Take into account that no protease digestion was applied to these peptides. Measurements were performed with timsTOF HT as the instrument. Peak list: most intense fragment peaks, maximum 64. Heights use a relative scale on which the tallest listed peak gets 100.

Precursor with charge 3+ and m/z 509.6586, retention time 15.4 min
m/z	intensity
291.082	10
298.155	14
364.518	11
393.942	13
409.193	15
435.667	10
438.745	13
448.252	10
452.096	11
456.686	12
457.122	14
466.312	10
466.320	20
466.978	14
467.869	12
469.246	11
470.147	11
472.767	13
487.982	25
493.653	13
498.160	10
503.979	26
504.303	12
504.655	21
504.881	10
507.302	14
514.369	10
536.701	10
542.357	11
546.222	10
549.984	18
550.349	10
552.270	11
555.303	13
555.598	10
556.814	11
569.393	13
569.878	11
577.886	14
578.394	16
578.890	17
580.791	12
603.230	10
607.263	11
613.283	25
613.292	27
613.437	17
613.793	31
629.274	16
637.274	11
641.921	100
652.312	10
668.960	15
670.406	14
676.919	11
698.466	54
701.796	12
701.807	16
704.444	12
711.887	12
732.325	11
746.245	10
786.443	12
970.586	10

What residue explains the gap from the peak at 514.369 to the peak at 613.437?
Spacing 99.068 -> valine (V), residue mass 99.068.

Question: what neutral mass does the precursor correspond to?
Using (m/z − 1.00728) × 3, the mass is 1525.954 Da.

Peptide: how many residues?
Length: 12 residues.

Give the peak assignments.
m/z 514.37: y4
m/z 613.44: y5 +V
m/z 577.89: y9++
m/z 641.92: y10++ +Q
m/z 698.47: y11++ +L
m/z 786.44: b6
m/z 507.30: b8++ +KV
m/z 676.92: b11++ +LLL
m/z 503.98: p-NH3+++

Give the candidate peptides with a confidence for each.
MLQKREKVLLLR (confidence 99%)

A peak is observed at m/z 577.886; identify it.
The peak at m/z 577.886 belongs to y9++, i.e. the last 9 residues (KREKVLLLR), charge 2+.

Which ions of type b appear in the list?
b6, b8 and b11.